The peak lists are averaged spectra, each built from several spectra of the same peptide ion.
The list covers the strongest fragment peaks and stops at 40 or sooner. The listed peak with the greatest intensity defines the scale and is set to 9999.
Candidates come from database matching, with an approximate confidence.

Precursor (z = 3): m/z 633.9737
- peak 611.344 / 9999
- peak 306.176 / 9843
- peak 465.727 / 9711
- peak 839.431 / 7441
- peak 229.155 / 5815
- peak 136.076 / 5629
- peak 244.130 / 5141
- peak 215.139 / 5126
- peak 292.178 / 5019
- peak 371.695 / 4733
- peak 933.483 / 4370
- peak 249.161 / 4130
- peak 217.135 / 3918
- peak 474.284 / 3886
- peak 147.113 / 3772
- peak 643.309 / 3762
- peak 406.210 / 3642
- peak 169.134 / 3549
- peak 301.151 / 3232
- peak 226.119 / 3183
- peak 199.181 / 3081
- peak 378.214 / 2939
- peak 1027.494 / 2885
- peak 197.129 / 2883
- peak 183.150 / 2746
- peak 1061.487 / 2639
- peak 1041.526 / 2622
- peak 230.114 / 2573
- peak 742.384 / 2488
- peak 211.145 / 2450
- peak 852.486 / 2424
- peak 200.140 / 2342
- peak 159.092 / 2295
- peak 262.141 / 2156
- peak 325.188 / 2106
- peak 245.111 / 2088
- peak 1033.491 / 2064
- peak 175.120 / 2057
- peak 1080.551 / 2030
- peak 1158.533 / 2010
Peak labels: 147.113 (y1+ +K), 262.141 (y2+ +D), 643.309 (y5+ +SFF), 839.431 (y7+ +PV), 1027.494 (y9+ +GM), 474.284 (b4+), 611.344 (b5+ +H), 306.176 (b5++), 742.384 (b6+ +M), 371.695 (b6++), 465.727 (b8++ +MG), 1061.487 (b9+ +M), 1158.533 (b10+ +P), 244.130 (y2-H2O+), 245.111 (y2-NH3+), 1033.491 (a9+), 169.134 (int. PV-CO), 197.129 (int. PV)
Proposed sequence: RLFGHMMGMPVSFFDK
Conf.: almost certain, 99%
Mods: none
Bonds covered: 10 of 15
Source protein: ATP-dependent lipid A-core flippase (msbA, P60752)
Position in protein: 103-118
Stretches of unproven order: R1-G4, S12-F14

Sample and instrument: The origin of the sample is Escherichia coli. Fragmentation | HCD.